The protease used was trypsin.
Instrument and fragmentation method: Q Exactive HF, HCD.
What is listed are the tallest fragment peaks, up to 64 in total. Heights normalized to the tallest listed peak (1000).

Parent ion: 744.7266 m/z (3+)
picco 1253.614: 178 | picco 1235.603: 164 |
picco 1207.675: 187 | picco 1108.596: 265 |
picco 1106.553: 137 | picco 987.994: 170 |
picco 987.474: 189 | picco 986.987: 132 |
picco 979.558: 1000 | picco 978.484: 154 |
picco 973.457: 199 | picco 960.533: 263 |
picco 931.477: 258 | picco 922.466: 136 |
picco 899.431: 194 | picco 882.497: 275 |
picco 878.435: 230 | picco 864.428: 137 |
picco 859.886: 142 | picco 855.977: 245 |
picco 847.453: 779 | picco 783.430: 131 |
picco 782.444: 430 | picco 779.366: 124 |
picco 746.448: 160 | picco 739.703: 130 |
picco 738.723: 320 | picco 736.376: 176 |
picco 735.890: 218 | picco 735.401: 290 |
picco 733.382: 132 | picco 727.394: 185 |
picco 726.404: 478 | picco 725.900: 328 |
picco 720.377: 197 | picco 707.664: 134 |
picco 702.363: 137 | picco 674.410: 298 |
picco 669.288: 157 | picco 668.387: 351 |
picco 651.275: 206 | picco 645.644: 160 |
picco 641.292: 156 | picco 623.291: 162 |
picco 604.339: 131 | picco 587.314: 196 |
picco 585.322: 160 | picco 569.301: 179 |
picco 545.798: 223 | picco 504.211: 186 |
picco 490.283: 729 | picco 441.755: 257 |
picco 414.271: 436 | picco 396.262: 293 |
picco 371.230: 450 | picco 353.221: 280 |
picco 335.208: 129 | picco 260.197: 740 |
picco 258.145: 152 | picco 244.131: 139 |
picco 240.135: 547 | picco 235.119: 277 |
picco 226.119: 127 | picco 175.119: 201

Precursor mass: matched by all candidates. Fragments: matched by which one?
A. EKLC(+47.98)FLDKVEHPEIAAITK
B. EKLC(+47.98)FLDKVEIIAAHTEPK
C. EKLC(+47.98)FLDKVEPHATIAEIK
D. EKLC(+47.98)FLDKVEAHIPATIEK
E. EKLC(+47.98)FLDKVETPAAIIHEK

C, sequence EKLC(+47.98)FLDKVEPHATIAEIK.

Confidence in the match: 90%
Explained peaks: int. PH (235.119) | b2-18 (240.135) | int. DK (244.131) | b2 (258.145) | y2 (260.197) | b3-18 (353.221) | b3 (371.230) | y8^2 (441.755) | y9^2 (490.283) | b4-18 (504.211) | y10-18^2 (545.798) | y11^2 (604.339) | b5-18 (651.275) | y12^2 (668.387) | b5 (669.288) | y6 (674.410) | y13^2 (725.900) | y13^2 isotope (726.404) | precursor-18^3 (738.723) | y14^2 (782.444) | y15^2 (855.977) | b15-17^2 (878.435) | b16^2 (922.466) | y16^2 (931.477) | b17-17^2 (978.484) | y9 (979.558) | b17^2 (986.987) | b9-18 (1106.553) | y10 (1108.596) | y11 (1207.675) | b10-18 (1235.603) | b10 (1253.614)